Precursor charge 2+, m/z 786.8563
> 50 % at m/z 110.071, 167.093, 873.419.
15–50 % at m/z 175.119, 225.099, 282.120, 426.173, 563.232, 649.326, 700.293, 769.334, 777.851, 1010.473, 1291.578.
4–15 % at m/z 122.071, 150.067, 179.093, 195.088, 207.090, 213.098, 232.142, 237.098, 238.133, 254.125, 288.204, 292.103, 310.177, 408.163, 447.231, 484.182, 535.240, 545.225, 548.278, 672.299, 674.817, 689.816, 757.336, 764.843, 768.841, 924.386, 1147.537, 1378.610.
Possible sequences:
  GHSGSHHSHTTSQGR - 0.99
Modifications: none | Elemental formula: C61H93N27O23 | Monoisotopic mass: 1571.6938 Da | Error: +2.7 ppm | Matched intensity: 82% | Bonds covered: 10 of 14 | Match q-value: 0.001 | Protein match: Filaggrin (FLG, P20930) | Termini: one end was not made by the enzyme | Order taken from the database: G1-H2, G4-S5, S8-H9, S12-Q13
Assignments: {"110.07": "imm. H", "167.09": "a(2)", "175.12": "y(1)", "195.09": "b(2)", "207.09": "HS-H2O internal", "225.10": "HS internal", "232.14": "y(2)", "254.13": "a(3)", "282.12": "b(3)", "408.16": "b(5)-H2O", "426.17": "b(5)", "447.23": "y(4)", "535.24": "a(6)", "545.23": "b(6)-H2O", "548.28": "y(5)", "563.23": "b(6)", "649.33": "y(6)", "672.30": "a(7)", "689.82": "y(13)++", "700.29": "b(7)", "777.85": "prec-H2O++", "873.42": "y(8)", "924.39": "b(9)", "1010.47": "y(9)", "1147.54": "y(10)", "1291.58": "y(12)", "1378.61": "y(13)"}

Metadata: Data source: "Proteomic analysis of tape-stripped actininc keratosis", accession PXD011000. The sample derives from Homo sapiens. The sample: material: skin stratum corneum (tape strip); clinical group: actinic keratosis lesion. The digestion used trypsin. Precursors were fragmented using HCD; instrument: Q Exactive.